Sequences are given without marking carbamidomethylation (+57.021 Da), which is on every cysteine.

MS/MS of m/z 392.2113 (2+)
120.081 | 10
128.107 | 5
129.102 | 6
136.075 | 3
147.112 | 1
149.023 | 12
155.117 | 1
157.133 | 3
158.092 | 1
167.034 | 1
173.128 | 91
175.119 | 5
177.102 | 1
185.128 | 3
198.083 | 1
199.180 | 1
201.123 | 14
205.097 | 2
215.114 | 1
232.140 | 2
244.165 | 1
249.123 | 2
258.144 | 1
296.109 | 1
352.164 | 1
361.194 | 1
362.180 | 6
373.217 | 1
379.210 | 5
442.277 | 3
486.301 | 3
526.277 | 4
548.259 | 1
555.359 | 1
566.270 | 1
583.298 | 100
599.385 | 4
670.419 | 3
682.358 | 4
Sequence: TVGFFGR (99%)
Modifications: none | Theoretical neutral mass: 782.4075 Da | Intensity explained: 80% | Backbone bonds with an ion: 5 of 6 | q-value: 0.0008 | Stretches of unproven order: T1-V2
Annotated peaks: immonium F = 120.081 | y1-NH3+ = 158.092 | a2+ = 173.128 | y1+ = 175.119 | int. GF-CO = 177.102 | b2+ = 201.123 | int. GF = 205.097 | y2-NH3+ = 215.114 | y2+ = 232.140 | b3+ = 258.144 | int. GFF = 352.164 | y3-NH3+ = 362.180 | y3+ = 379.210 | y4+ = 526.277 | y5-NH3+ = 566.270 | y5+ = 583.298

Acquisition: Sampled organism(s): Stylophora pistillata. The study asks how two pocilloporid corals, Stylophora pistillata and Pocillopora damicornis, adjust their proteomes to ocean acidification. Colonies were kept for about two months in seawater at control (~480 ppm), moderate (~940 ppm) or high (~2800 ppm) pCO2, and whole-body tissue was analysed by label-free quantitative proteomics with three or more replicates per species and treatment. Sample details: material: whole body tissue; treatment: seawater pCO2 ~940 ppm; time: 62 days; medium: seawater at 28 C; method: Q Exactive HF, label-free. Protease for the digest: trypsin. Fragmentation was carried out by HCD.